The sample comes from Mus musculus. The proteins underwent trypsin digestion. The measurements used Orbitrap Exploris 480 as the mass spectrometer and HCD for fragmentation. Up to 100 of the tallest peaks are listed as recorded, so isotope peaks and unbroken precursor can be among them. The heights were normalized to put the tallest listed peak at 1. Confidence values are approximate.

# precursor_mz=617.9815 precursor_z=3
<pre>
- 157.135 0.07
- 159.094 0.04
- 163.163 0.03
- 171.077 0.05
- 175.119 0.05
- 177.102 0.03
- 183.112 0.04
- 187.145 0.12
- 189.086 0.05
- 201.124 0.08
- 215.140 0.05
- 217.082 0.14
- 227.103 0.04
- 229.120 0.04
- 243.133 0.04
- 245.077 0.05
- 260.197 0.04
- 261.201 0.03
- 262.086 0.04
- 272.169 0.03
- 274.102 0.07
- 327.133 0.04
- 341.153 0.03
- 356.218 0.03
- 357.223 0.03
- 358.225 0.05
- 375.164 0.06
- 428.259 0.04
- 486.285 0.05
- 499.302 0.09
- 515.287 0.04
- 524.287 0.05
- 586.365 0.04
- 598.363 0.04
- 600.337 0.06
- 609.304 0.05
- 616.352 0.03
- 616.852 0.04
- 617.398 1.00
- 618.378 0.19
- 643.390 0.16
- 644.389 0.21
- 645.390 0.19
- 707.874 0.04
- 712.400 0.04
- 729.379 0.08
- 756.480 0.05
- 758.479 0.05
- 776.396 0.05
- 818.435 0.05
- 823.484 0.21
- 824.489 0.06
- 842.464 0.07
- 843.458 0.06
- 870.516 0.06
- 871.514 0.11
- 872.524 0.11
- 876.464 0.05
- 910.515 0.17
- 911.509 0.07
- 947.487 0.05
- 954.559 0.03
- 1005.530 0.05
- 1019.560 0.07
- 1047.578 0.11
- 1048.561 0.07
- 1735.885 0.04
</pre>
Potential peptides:
1. TDGFAEAIHSPQVAGVPR 0.99
Modified residues: none; Theoretical neutral mass: 1850.9275 Da; Error: -2.6 ppm; Share of listed intensity explained: 24%; Bond coverage: 11 of 17; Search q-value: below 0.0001
Interpreted peaks: 175.119: y1, 272.169: y2, 428.259: y4, 499.302: y5, 598.363: y6, 823.484: y8, 910.515: y9, 1047.578: y10, 524.287: y10(2+), 616.352: y12(2+), 818.435: y16(2+), 217.082: b2, 274.102: b3, 515.287: y10-18(2+), 707.874: y14-17(2+), 189.086: a2, 616.852: y12(2+) M+1, 824.489: y8 M+1